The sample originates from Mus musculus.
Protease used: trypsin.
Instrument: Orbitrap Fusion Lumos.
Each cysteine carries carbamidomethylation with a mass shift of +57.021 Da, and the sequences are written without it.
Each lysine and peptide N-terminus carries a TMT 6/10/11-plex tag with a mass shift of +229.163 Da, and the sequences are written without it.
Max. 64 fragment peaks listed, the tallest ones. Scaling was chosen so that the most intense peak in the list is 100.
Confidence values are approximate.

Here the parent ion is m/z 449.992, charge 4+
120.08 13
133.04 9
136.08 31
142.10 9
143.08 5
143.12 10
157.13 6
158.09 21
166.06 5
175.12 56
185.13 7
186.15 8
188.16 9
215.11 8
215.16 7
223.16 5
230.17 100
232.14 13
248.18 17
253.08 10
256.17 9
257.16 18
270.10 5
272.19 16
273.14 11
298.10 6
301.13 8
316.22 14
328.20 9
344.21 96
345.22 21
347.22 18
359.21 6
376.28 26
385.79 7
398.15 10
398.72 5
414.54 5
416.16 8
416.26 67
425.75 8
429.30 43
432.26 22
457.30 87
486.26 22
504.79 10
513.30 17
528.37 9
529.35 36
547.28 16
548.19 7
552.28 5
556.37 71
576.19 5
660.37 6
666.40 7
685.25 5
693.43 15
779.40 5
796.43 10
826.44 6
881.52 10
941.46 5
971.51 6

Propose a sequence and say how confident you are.
* NIVHYDCHLAAVR, probability 99%

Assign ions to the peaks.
{"175.12": "y1", "345.22": "y3", "416.26": "y4", "529.35": "y5", "666.40": "y6", "826.44": "y7", "941.46": "y8", "344.21": "b1", "457.30": "b2", "556.37": "b3", "693.43": "b4", "347.22": "b4 2+", "971.51": "b6", "486.26": "b6 2+", "158.09": "y1-NH3", "257.16": "y2-NH3", "328.20": "y3-NH3", "316.22": "a1", "429.30": "a2", "528.37": "a3", "143.08": "internal-AA", "157.13": "internal-LA-CO", "185.13": "internal-LA", "256.17": "internal-LAA", "270.10": "internal-CH-CO", "273.14": "internal-HY-CO", "298.10": "internal-CH", "301.13": "internal-HY", "416.16": "internal-HYD", "576.19": "internal-HYDC", "133.04": "immonium C(cam)", "136.08": "immonium Y", "230.17": "tag ion"}

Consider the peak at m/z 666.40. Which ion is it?
For m/z 666.40, the assignment is y6: the last 6 residues (HLAAVR), charge 1+.